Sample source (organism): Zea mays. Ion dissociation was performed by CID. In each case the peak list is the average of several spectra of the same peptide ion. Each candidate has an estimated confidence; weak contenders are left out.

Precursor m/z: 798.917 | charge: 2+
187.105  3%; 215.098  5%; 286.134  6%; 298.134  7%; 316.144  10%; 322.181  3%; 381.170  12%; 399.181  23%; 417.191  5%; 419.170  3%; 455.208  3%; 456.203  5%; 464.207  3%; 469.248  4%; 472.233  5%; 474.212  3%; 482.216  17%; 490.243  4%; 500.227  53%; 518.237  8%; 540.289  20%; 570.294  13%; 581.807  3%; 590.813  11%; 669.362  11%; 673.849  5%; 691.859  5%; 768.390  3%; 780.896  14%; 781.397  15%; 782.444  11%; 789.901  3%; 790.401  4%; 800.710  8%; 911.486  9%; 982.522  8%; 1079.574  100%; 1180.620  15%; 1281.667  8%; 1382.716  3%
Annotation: 322.18 is y2+ +FR, 469.25 is y3+ +F, 570.29 is y4+ +T, 669.36 is y5+ +V, 782.44 is y6+ +L, 911.49 is y7+ +E, 982.52 is y8+ +A, 1079.57 is y9+ +P, 540.29 is y9++, 1180.62 is y10+ +T, 590.81 is y10++, 1281.67 is y11+ +T, 1382.72 is y12+ +T, 691.86 is y12++, 215.10 is b2+ +DV, 316.14 is b3+ +T, 417.19 is b4+ +T, 518.24 is b5+ +T, 581.81 is y10-H2O++, 298.13 is b3-H2O+, 399.18 is b4-H2O+, 500.23 is b5-H2O+, 187.11 is a2+, 490.24 is a5+, 789.90 is parent-H2O++, 790.40 is parent-H2O++ isotope
Best match: DVTTTPAELVTFFR (99%)
Modified residues: none | Elemental formula: C73H113N17O23 | Calculated monoisotopic mass: 1595.8195 Da | Matched intensity: 77% | Backbone bonds with an ion: 11 of 13 | Order taken from the database: D1-V2, F13-R14